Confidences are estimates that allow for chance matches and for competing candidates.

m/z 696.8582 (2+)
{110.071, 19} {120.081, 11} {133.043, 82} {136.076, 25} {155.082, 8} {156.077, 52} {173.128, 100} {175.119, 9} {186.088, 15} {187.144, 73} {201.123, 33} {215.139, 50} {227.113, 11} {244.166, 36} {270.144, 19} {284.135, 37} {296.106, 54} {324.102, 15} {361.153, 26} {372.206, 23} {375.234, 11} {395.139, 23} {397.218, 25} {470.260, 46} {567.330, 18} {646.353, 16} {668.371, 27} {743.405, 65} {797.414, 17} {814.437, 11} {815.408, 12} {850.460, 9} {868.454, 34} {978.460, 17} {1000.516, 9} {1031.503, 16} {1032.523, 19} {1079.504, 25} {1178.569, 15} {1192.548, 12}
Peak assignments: 136.076: imm Y; 187.144: a2; 215.139: b2; 244.166: y2; 470.260: y4; 815.408: y7; 978.460: y8; 1079.504: y9; 1178.569: y10
Possible identities:
1. TLVTYDMVPEPK | 99%
Formula: C63H101N13O20S; Theoretical neutral mass: 1391.7007 Da; Precursor mass error: +0.9 ppm; Matched intensity: 27%; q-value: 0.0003; Taxon: Homo sapiens; Observed mass: 1391.702 Da

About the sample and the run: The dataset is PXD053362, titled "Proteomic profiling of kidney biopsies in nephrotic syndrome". The sample under study is from Homo sapiens. Experimental condition: material: laser-microdissected kidney biopsy tissue (FFPE); clinical group: idiopathic nephrotic syndrome. Proteins were cut into peptides with trypsin. Instrument: Orbitrap Exploris 480, HCD.